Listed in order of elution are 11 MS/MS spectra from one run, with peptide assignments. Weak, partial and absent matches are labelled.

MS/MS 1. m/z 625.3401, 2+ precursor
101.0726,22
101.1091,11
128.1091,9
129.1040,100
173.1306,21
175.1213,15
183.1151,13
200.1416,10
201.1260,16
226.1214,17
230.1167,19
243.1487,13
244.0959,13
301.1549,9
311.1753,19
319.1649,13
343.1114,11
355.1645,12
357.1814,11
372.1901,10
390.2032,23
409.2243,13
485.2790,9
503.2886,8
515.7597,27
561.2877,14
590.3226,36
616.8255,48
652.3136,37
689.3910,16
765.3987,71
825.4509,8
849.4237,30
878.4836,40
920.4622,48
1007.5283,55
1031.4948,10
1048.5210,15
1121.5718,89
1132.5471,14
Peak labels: a1 at 101.1091, y1 at 175.1213, b2-NH3 at 226.1214, b2 at 243.1487, internal NE at 244.0959, b3-NH3 at 355.1645, internal NEI at 357.1814, b3 at 372.1901, y3 at 409.2243, b4 at 485.2790, y9 2+ at 561.2877, prec-NH3 2+ at 616.8255, y5 at 652.3136, y6 at 765.3987, y7 at 878.4836, y8 at 1007.5283, y9 at 1121.5718
Assignment: KNEIINEYAR
Confidence: 0.99
Mods: none | Measured neutral mass: 1248.666 Da

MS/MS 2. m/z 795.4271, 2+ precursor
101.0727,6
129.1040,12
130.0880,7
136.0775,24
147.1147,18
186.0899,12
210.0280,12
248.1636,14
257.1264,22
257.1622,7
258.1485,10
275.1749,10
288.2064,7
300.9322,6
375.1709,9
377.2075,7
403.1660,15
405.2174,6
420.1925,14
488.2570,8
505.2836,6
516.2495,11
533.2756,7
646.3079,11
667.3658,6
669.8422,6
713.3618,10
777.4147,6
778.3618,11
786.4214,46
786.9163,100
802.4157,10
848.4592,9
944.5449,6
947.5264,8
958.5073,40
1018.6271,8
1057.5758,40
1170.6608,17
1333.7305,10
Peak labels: a1 at 101.0727, y1-H2O at 129.1040, y1-NH3 at 130.0880, imm. Y at 136.0775, y1 at 147.1147, b2 at 186.0899, y2 at 248.1636, b3 at 257.1264, y3 at 377.2075, b4-NH3 at 403.1660, internal GAYI at 405.2174, b4 at 420.1925, a5 at 505.2836, b5-NH3 at 516.2495, b5 at 533.2756, y6 at 646.3079, y12 2+ at 667.3658, b14-H2O 2+ at 713.3618, prec-H2O 2+ at 786.4214, prec-NH3 2+ at 786.9163, y7 at 802.4157, b9 at 944.5449, y9 at 958.5073, y10 at 1057.5758, y11 at 1170.6608, y12 at 1333.7305
Assignment: QGAYIVGVRPGDETK
Confidence: 0.99
Mods: none | Measured neutral mass: 1588.840 Da

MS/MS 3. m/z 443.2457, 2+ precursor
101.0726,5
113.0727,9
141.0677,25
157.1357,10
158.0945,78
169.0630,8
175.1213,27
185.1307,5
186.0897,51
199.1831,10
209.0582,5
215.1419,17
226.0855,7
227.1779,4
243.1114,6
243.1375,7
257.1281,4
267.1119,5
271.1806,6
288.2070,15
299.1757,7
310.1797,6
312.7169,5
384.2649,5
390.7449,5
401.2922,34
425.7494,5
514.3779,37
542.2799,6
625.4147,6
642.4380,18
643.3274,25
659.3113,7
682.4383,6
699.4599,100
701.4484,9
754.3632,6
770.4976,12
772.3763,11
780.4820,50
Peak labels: a2 at 199.1831, b2 at 227.1779, y2 at 310.1797, y5 at 659.3113, y6-H2O at 754.3632, y6 at 772.3763
Assignment: ILAYDYK
Confidence: 0.90
Mods: none | Measured neutral mass: 884.477 Da

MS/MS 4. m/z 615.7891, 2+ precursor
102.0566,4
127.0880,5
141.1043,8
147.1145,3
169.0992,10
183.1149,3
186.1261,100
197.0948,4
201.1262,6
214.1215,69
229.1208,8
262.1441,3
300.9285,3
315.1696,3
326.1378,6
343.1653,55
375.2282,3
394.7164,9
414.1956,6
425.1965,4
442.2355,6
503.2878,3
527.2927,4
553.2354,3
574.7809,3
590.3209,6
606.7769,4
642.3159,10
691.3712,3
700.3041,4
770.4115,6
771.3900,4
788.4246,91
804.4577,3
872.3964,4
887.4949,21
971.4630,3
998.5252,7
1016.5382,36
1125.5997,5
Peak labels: y1 at 147.1145, y2 at 262.1441, y5 at 553.2354, prec-H2O 2+ at 606.7769, y6 at 700.3041, y8 at 872.3964, y9 at 971.4630
Assignment: QMVTAFGM(+15.99)SDK
Confidence: 0.90
Mods: oxidation on M8 | Measured neutral mass: 1229.564 Da
Probably co-isolated: NVEVPTSQLDK (2+, m/z 615.33): b2 at 214.1215, b3 at 343.1653, y3 at 375.2282, b4 at 442.2355, y4 at 503.2878, y5 at 590.3209, y6 at 691.3712, y7 at 788.4246, y8 at 887.4949, y9 at 1016.5382

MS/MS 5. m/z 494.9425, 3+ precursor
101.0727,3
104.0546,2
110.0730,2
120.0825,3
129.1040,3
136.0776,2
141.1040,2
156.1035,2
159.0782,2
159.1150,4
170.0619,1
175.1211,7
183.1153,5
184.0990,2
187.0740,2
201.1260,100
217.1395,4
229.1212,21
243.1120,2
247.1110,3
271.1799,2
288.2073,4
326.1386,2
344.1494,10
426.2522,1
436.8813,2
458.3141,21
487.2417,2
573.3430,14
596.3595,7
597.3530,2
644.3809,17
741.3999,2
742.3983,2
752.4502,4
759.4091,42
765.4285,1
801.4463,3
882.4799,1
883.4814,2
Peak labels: imm. M at 104.0546, imm. H at 110.0730, y1-H2O at 129.1040, y2-NH3 at 201.1260, a2 at 217.1395, y4 at 426.2522, b4 at 487.2417, y6 at 596.3595, y8 at 752.4502
Assignment: MINQMIGVGIAHAK
Confidence: 0.90
Mods: none | Measured neutral mass: 1481.806 Da

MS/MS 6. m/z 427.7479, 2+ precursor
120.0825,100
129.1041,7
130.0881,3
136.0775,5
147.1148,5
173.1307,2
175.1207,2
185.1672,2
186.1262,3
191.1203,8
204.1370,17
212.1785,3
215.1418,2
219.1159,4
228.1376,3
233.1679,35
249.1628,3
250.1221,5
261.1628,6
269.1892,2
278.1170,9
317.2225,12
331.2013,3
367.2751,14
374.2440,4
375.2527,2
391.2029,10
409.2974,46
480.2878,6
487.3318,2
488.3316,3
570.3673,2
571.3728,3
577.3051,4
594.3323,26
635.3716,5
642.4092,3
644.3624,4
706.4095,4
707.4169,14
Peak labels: imm. F at 120.0825, y1-H2O at 129.1041, y1-NH3 at 130.0881, imm. Y at 136.0775, y1 at 147.1148, y2-H2O at 186.1262, y2 at 204.1370, internal LN at 228.1376, a2 at 233.1679, internal NY-CO at 250.1221, b2 at 261.1628, internal NY at 278.1170, y3 at 317.2225, internal LNY at 391.2029, y4 at 480.2878, y5-NH3 at 577.3051, y5 at 594.3323, y6 at 707.4169
Assignment: FLNYLGK
Confidence: 0.99
Mods: none | Measured neutral mass: 853.481 Da

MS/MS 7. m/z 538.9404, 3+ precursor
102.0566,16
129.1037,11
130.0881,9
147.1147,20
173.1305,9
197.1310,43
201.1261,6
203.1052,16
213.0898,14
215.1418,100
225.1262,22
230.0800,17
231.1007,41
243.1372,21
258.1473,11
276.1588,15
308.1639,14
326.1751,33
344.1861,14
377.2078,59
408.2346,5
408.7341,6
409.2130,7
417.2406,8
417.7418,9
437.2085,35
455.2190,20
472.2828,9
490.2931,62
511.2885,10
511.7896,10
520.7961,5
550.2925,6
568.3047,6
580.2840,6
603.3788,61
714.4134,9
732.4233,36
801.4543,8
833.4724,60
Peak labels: y1-H2O at 129.1037, y1-NH3 at 130.0881, y1 at 147.1147, b2 at 230.0800, y10 2+ at 580.2840
Assignment: DNILNAYQHAVNDK
Confidence: 0.60
Runners-up: another sequence or form, probability 0.40
Measured neutral mass: 1613.799 Da

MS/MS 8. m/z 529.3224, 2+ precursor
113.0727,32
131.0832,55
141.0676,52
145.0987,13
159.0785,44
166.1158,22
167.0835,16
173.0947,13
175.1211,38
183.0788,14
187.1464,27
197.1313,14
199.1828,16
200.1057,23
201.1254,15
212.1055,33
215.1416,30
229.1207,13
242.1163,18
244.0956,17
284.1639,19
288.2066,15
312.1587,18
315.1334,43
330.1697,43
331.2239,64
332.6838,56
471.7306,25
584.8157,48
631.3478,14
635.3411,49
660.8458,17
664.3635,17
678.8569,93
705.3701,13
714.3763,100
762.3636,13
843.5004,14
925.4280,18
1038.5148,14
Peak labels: y1 at 175.1211, a2 at 187.1464, b2-H2O at 197.1313, b2 at 215.1416, y2 at 288.2066, y5 at 631.3478, y7 at 843.5004
Assignment: ITVIIDDIR
Confidence: 0.90
Mods: none | Measured neutral mass: 1056.630 Da

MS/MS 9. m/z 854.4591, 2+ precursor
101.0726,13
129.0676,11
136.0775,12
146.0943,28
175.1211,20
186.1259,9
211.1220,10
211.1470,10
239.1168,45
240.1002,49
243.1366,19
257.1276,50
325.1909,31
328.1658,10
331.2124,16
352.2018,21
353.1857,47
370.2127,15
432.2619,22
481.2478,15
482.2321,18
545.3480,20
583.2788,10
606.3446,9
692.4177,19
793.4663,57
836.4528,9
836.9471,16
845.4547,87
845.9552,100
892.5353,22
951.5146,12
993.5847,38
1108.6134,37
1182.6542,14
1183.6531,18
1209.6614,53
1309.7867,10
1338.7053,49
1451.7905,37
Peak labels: a1 at 101.0726, y1 at 175.1211, b2-H2O at 239.1168, b2-NH3 at 240.1002, internal IE at 243.1366, b2 at 257.1276, y3 at 331.2124, b3-H2O at 352.2018, b3-NH3 at 353.1857, b3 at 370.2127, y4 at 432.2619, b4-H2O at 481.2478, b4-NH3 at 482.2321, y5 at 545.3480, b5-NH3 at 583.2788, y6 at 692.4177, y7 at 793.4663, prec-H2O 2+ at 845.4547, prec-H2O 2+ iso1 at 845.9552, y8 at 892.5353, y9 at 993.5847, y10 at 1108.6134, y11 at 1209.6614, y12 at 1338.7053, y13 at 1451.7905
Assignment: QQIETDTVTFLTGVR
Confidence: 0.99
Mods: none | Measured neutral mass: 1706.904 Da

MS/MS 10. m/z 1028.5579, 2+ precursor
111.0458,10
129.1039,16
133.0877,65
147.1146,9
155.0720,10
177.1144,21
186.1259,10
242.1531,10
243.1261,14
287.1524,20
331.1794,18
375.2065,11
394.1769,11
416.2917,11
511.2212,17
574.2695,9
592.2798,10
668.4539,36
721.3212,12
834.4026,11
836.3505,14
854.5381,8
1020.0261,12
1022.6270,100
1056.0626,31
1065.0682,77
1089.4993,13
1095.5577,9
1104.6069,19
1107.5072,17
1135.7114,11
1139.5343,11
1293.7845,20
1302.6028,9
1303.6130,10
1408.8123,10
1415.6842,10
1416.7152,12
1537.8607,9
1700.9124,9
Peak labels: y1-H2O at 129.1039, y1 at 147.1146, y4 at 416.2917, prec-NH3 2+ at 1020.0261, b11 at 1095.5577
Assignment: GDRPLEGALADFQNGVGLVK
Confidence: 0.60
Runners-up: another sequence or form, probability 0.40
Measured neutral mass: 2055.101 Da

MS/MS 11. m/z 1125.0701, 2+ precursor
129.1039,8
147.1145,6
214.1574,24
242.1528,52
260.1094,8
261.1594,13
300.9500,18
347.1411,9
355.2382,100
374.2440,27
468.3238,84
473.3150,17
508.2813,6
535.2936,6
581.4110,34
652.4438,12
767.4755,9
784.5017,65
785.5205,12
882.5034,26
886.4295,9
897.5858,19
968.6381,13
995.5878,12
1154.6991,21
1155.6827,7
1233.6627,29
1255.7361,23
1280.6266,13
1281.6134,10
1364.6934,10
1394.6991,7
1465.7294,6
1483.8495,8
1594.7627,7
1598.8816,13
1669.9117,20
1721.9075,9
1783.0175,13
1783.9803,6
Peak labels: y1-H2O at 129.1039, y1 at 147.1145, b2 at 260.1094, b3 at 347.1411, y4 at 508.2813
Assignment: MQSPVLEALSEEVDNVDFVK
Confidence: 0.60
Runners-up: another sequence or form, probability 0.40
Measured neutral mass: 2248.126 Da

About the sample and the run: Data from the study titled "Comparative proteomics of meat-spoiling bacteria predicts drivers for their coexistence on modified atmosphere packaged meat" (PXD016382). The sample: material: bacterial cells; medium: meat simulation medium; time: exponential growth phase. The proteins had been digested by trypsin. Acquired on Q Exactive HF-X with HCD.